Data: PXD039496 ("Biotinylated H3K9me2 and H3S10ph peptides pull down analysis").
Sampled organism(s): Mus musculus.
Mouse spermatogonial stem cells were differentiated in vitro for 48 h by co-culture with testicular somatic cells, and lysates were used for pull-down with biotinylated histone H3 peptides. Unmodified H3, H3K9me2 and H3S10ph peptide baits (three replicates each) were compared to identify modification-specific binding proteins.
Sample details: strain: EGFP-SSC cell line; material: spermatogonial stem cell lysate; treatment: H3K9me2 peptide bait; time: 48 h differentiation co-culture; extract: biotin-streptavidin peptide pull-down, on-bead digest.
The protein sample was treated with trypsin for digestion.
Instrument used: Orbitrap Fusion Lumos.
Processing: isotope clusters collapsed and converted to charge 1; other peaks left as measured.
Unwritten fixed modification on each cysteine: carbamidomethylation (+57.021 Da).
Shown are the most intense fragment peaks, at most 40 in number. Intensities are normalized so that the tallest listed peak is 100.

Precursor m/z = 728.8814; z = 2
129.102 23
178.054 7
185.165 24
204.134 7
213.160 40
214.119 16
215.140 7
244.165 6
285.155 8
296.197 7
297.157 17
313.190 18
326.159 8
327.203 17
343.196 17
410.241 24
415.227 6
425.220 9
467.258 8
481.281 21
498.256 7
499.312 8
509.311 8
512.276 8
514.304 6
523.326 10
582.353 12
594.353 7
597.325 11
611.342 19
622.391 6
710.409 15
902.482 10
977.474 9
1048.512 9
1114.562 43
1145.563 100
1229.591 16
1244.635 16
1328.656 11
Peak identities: 129.102 y_1-H2O | 343.196 b_3 | 902.482 y_8 | 1114.562 y_10 | 1229.591 y_11 | 1328.656 y_12
Top hit: KVDPDAALEELEK (confidence 90%)
Elemental formula: C63H105N15O24
Calculated mass: 1455.7457 Da
Intensity explained: 19%
Bond coverage: 4 of 12
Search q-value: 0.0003
Source protein: U3 small nucleolar RNA-associated protein 14 homolog A (Utp14a, Q640M1)
Taxon: Mus musculus
Residues whose order the peaks leave open: P4-D5, A6-K13